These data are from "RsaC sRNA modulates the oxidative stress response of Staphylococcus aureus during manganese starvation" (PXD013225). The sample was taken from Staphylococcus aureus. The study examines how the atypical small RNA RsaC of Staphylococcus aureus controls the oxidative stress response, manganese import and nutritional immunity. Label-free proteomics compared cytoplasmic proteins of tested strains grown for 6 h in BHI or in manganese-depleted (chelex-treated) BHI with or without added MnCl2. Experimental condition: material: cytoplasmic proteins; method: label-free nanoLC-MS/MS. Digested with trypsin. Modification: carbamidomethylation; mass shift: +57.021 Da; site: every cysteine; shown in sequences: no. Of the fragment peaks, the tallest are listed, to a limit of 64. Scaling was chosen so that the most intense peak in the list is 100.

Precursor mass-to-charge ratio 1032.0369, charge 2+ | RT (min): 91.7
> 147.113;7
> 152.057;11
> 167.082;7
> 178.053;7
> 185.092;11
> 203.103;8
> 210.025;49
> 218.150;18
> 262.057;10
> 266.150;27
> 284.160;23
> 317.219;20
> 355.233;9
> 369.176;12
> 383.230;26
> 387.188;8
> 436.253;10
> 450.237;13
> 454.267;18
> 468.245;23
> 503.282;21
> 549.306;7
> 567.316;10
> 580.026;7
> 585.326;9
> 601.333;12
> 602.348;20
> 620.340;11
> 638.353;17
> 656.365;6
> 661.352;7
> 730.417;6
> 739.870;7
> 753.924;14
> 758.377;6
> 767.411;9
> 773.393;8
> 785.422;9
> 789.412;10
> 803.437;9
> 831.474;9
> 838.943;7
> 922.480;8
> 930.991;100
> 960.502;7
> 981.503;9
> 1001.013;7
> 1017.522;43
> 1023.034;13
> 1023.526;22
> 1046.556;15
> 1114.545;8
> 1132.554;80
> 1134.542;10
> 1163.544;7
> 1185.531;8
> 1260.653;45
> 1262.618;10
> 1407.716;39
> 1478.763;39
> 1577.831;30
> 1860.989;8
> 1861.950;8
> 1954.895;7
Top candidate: TTPSVVAFKN(deam)GETQVGEVAK (99%)
Intensity explained: 76%
Cleavages seen: 16 of 19
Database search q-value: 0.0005
Taxon: Staphylococcus aureus
Observed mass: 2062.059 Da
Residues the ladder does not order: P3-S4, E12-T13, G16-E17
Annotation: 147.11 [y1], 218.15 [y2], 317.22 [y3], 503.28 [y5], 602.35 [y6], 730.42 [y7], 960.50 [y9], 1017.52 [y10], 1132.55 [y11], 1260.65 [y12], 1407.72 [y13], 1478.76 [y14], 739.87 [y14 2+], 1577.83 [y15], 789.41 [y15 2+], 838.94 [y16 2+], 1860.99 [y18], 930.99 [y18 2+], 981.50 [y19 2+], 203.10 [b2], 387.19 [b4], 585.33 [b6], 656.37 [b7], 803.44 [b8], 1046.56 [b10], 1114.55 [y11-H2O], 922.48 [y18-NH3 2+], 185.09 [b2-H2O], 369.18 [b4-H2O], 468.25 [b5-H2O], 567.32 [b6-H2O], 638.35 [b7-H2O], 785.42 [b8-H2O], 1023.03 [parent-H2O 2+], 1023.53 [parent-NH3 2+], 266.15 [internal PSV-H2O], 284.16 [internal PSV], 383.23 [internal PSVV], 454.27 [internal PSVVA], 601.33 [internal PSVVAF]